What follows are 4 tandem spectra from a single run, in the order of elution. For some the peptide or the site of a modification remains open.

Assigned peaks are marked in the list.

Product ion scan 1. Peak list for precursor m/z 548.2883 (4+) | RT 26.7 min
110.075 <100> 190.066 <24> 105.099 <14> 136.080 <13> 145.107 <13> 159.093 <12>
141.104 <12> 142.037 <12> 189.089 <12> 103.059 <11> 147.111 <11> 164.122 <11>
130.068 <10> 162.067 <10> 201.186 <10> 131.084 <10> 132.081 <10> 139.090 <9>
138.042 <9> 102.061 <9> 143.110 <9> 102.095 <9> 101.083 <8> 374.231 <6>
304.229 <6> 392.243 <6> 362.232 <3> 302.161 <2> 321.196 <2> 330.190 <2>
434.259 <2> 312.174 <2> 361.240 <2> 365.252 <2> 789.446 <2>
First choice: unidentified

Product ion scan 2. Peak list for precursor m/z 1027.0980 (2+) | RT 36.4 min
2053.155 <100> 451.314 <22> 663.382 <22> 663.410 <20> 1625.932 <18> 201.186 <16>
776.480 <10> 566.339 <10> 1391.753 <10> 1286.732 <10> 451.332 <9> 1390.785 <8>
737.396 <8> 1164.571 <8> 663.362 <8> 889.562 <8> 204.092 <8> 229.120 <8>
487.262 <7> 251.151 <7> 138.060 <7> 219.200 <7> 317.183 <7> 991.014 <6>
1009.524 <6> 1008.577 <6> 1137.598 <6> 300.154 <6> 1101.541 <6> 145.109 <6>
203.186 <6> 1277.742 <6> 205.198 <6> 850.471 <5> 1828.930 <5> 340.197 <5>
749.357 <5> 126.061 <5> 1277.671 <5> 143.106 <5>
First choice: no reliable match

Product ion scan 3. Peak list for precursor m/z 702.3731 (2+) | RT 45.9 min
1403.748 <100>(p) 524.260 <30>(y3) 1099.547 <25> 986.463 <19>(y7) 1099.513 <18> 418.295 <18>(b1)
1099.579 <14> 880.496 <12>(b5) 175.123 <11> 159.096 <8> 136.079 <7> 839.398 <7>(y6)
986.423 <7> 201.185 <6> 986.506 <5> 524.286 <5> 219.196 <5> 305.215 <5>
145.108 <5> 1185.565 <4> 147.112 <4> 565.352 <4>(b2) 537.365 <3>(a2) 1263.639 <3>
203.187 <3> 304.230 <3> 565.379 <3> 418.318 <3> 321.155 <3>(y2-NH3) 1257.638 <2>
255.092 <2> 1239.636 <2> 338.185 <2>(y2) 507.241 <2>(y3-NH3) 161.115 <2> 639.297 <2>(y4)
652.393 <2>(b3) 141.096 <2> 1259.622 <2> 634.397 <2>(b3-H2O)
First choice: (itraq8)-LFSIDWYR, 0.90
Chemical formula: C61[13C]7H98N15[15N]O16
Calculated mass: 1402.7552 Da
Matched intensity: 57%
Bond coverage: 6 of 7

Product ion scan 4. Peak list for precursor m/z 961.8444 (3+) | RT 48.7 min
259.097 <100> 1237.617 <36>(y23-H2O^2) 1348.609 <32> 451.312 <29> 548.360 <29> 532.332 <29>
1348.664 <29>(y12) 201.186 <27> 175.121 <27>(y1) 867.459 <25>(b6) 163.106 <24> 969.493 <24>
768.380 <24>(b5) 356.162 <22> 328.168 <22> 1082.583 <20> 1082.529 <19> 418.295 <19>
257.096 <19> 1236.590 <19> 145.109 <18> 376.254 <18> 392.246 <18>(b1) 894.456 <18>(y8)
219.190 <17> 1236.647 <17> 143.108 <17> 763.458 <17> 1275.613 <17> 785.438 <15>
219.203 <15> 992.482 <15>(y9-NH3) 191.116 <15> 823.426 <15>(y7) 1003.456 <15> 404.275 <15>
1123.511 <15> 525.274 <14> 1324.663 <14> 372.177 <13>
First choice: (itraq8)-SASSMVVDELVLPQNDALSFAETR, 0.80

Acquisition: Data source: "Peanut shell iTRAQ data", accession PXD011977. Source organism: Arachis hypogaea. The protease used was trypsin. Instrument | TripleTOF 5600.